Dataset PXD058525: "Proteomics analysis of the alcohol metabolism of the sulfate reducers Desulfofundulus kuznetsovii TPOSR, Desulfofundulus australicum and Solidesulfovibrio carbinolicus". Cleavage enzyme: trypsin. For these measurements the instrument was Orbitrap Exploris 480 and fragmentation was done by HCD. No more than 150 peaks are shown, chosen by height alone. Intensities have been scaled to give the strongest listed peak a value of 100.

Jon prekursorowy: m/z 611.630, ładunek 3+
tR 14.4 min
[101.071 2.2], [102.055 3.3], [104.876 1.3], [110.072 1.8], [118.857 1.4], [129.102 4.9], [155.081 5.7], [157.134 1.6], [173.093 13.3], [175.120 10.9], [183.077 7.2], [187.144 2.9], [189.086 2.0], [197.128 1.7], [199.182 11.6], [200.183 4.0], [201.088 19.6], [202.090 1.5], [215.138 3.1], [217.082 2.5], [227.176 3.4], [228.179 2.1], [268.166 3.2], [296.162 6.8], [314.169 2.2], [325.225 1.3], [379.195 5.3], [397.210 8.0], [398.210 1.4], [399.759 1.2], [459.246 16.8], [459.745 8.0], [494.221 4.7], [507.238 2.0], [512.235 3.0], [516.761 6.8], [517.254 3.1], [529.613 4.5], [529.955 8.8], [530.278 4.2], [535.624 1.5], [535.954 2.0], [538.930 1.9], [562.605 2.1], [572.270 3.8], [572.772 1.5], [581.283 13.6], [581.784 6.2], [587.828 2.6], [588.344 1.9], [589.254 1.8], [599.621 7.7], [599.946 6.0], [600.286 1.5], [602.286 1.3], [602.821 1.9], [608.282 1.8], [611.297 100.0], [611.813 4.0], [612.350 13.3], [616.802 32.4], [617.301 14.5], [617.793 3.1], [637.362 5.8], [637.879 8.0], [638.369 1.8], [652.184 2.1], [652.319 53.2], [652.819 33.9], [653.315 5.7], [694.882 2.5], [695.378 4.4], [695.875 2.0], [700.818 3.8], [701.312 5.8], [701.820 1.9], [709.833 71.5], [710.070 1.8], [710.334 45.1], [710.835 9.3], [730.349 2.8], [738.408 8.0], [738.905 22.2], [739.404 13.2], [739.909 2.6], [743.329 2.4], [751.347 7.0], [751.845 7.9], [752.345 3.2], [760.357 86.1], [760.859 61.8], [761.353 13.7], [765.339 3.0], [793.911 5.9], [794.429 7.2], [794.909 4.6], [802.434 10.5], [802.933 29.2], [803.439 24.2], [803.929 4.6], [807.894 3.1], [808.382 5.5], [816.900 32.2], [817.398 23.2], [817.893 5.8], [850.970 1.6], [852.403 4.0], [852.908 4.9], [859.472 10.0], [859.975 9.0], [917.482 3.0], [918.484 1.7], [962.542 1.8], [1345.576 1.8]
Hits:
- EALTDAAEDAEEKRER | near certain, 99%
Elemental formula: C73H121N23O32
Calculated mass: 1831.8548 Da
Explained intensity: 60%
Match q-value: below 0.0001
Protein: Uncharacterized protein (C3Y92_18460, A0A4V0YRA4)
Location: 286-301
Observed mass: 1831.868 Da
Order taken from the database: E1-A2, A10-E15
Fragment annotation: 102.06 is a1, 173.09 is a2, 175.12 is y1, 183.08 is b2-H2O, 187.14 is int LT-CO, 197.13 is int LT-H2O, 201.09 is b2, 202.09 is b2 M+1, 215.14 is int LT, 217.08 is int TD, 296.16 is b3-H2O, 314.17 is b3, 397.21 is b4-H2O, 459.25 is y7++, 459.75 is y7++ M+1, 507.24 is y13+++, 512.24 is b5-H2O, 516.76 is y8++, 572.27 is y9-H2O++, 572.77 is y9-H2O++ M+1, 581.28 is y9++, 581.78 is y9++ M+1, 608.28 is y10-NH3++, 616.80 is y10++, 617.30 is y10++ M+1, 652.32 is y11++, 652.82 is y11++ M+1, 653.32 is y11++ M+2, 709.83 is y12++, 710.33 is y12++ M+1, 710.84 is y12++ M+2, 751.35 is y13-H2O++, 751.85 is y13-NH3++, 752.35 is y13-NH3++ M+1, 760.36 is y13++, 760.86 is y13++ M+1, 761.35 is y13++ M+2, 807.89 is y14-H2O++, 808.38 is y14-NH3++, 816.90 is y14++, 817.40 is y14++ M+1, 817.89 is y14++ M+2, 917.48 is y7, 918.48 is y7 M+1